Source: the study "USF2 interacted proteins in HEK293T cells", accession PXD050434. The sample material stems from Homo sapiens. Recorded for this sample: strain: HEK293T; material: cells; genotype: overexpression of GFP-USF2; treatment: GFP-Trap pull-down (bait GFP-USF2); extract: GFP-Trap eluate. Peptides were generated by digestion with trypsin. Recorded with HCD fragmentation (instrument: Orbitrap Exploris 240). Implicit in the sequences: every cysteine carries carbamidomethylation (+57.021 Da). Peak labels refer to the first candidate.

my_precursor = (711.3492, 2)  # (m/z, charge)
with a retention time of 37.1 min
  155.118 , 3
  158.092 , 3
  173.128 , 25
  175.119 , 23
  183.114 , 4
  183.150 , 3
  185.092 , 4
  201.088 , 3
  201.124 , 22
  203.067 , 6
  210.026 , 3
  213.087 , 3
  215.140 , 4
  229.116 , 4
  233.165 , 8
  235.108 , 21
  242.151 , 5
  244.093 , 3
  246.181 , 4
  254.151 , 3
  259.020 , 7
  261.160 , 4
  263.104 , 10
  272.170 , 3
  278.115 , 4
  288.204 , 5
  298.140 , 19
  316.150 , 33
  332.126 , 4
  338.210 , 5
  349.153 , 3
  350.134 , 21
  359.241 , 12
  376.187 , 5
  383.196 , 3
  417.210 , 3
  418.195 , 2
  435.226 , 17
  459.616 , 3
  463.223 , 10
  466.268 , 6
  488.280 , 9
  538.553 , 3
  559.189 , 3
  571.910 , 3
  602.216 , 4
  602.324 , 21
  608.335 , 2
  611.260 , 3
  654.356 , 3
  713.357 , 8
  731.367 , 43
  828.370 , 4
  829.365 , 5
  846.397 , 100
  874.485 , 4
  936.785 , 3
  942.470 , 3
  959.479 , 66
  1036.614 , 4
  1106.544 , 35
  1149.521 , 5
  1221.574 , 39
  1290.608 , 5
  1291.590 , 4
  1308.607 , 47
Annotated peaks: 175.119 y1, 288.204 y2, 359.241 y3, 488.280 y4, 602.324 y5, 731.367 y6, 846.397 y7, 959.479 y8, 1106.544 y9, 1221.574 y10, 1308.607 y11, 201.124 b2, 316.150 b3, 463.223 b4, 158.092 y1-NH3, 713.357 y6-H2O, 829.365 y7-NH3, 1290.608 y11-H2O, 1291.590 y11-NH3, 183.114 b2-H2O, 298.140 b3-H2O, 173.128 a2, 435.226 a4, 201.088 internal EA, 203.067 internal SD, 229.116 internal LD, 233.165 internal FL-CO, 235.108 internal DF-CO, 244.093 internal EN, 261.160 internal FL, 263.104 internal DF, 332.126 internal SDF-H2O, 350.134 internal SDF, 376.187 internal DFL
Peptide call: ISDFLDENEALR [99%]
PTMs: none
Monoisotopic mass: 1420.6834 Da
Explained intensity: 85%
Bond coverage: 11 of 11
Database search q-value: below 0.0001
Observed mass: 1420.684 Da